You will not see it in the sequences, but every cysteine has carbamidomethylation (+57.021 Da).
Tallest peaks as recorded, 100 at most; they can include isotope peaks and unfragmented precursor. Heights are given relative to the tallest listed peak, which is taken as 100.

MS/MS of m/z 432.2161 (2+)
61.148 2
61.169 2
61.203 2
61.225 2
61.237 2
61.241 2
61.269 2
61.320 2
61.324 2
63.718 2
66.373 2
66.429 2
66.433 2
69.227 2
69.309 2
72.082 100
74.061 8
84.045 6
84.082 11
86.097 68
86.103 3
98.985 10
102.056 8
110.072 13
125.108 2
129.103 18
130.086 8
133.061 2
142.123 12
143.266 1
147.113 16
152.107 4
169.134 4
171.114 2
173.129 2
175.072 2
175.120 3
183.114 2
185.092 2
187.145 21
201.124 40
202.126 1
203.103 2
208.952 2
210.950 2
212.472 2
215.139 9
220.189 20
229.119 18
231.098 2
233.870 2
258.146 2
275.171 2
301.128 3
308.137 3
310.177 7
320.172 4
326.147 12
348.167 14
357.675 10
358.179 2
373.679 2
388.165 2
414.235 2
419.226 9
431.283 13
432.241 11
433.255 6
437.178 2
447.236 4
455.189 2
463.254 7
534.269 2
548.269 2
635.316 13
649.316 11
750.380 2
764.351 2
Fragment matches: 147.113 [y(1)+ +K], 310.177 [y(2)+ +Y], 447.236 [y(3)+ +H], 534.269 [y(4)+ +S], 635.316 [y(5)+ +T], 229.119 [b(2)+ +VE], 129.103 [y(1)-H2O+], 130.086 [y(1)-NH3+], 373.679 [y(6)-H2O++], 201.124 [a(2)+], 308.137 [TSH-H2O internal], 326.147 [TSH internal], 388.165 [SHY internal], 455.189 [ETSH internal], 72.082 [immonium V], 74.061 [immonium T], 84.045 [immonium E-H2O], 84.082 [immonium K-NH3], 102.056 [immonium E], 110.072 [immonium H], 202.126 [a(2)+ 13C]
Putative IDs:
- VETSHYK | almost certain, 99%
Error: -1.0 ppm; Cleavages seen: 5 of 6; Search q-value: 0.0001; Order not shown by the fragments: V1-E2

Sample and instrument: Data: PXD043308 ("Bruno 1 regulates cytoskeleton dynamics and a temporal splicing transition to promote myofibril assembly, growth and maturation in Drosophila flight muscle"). The sample was taken from Drosophila melanogaster. Experimental condition: material: flight muscle. The protein sample was treated with trypsin for digestion. The measurements used Q Exactive HF as the mass spectrometer and HCD for fragmentation.